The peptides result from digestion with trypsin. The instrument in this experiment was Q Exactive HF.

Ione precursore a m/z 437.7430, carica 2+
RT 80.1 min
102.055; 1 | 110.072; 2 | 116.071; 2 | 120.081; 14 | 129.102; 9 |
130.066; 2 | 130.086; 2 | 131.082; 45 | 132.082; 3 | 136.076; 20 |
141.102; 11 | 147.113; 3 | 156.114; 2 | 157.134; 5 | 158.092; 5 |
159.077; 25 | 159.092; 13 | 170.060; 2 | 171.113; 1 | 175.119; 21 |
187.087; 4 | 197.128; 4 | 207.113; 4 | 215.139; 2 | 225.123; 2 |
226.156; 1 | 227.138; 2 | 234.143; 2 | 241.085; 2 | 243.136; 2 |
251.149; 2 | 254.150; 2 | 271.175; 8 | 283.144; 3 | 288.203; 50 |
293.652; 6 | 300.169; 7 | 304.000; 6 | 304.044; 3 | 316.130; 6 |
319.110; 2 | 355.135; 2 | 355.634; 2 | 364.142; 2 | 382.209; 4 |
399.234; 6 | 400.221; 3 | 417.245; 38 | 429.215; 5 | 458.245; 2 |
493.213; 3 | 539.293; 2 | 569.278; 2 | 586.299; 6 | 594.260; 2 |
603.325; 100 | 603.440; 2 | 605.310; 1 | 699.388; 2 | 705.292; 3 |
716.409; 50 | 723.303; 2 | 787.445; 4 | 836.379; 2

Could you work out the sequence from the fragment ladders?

A neutral mass of 873.471 Da follows from the precursor at m/z 437.7430 with charge 2+.

y series, read from the C-terminus, starting from water plus a proton (19.018):
y1 175.119: +156.101 = R
y2 288.203: +113.084 = L/I
y3 417.245: +129.042 = E
y4 603.325: +186.080 = W
y5 716.409: +113.084 = L/I
y6 787.445: +71.036 = A
What is left from the last y ion to MH+: 87.03 = S

With a proton (1.007) as the starting point, the b ladder from the N-terminus reads:
b2 159.077: +158.070 = a gap that may be A + S, or G + T (this step gives no order)
b4 458.245: +299.168 = a gap that may be L/I + W (this step gives no order)
Beyond the last b ion, up to the whole peptide (MH+, less water): 398.22 = a gap of unknown composition

Record: peptide SALWEIR, matched; mass 873.471 Da, calculated. Caveat: nothing in these steps tells L from I.

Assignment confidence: 99%
Identified fragments: 603.325 is y4; 716.409 is y5; 288.203 is y2; 131.082 is a2; 417.245 is y3; 159.077 is b2; 175.119 is y1; 159.092 is imm(W); 271.175 is y2-NH3; 300.169 is internal-LW; 293.652 is y4-NH3^2; 586.299 is y4-NH3; 399.234 is y3-H2O; 316.130 is internal-WE; 429.215 is internal-LWE; 158.092 is y1-NH3; 787.445 is y6; 400.221 is y3-NH3; 225.123 is internal-EI-H2O; 215.139 is internal-EI-CO; 243.136 is internal-EI; 569.278 is b5-H2O; 254.150 is b3-H2O; 699.388 is y5-NH3; 458.245 is b4; 102.055 is imm(E)